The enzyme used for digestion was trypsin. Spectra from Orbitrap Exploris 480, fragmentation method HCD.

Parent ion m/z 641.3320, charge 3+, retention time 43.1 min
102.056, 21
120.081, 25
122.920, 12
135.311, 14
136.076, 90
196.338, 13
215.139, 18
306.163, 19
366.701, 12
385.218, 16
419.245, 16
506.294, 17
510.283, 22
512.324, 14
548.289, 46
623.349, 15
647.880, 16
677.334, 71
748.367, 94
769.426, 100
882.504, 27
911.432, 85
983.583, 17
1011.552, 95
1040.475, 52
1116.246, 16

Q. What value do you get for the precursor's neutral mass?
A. The value is 1920.974 Da, the product of (m/z − 1.00728) and 3.

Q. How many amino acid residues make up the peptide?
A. 15 residues in total.

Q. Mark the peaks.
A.
| m/z | ion |
|---|---|
| 306.163 | y2 |
| 419.245 | y3 |
| 548.289 | y4 |
| 677.334 | y5 |
| 748.367 | y6 |
| 911.432 | y7 |
| 1040.475 | y8 |
| 512.324 | b4 |
| 769.426 | b6 |
| 385.218 | b6++ |
| 882.504 | b7 |
| 1011.552 | b8 |
| 623.349 | b5-NH3 |
| 102.056 | a1 |
| 136.076 | imm(Y) |

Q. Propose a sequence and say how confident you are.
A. ERILQELEYAEEIMR - 0.99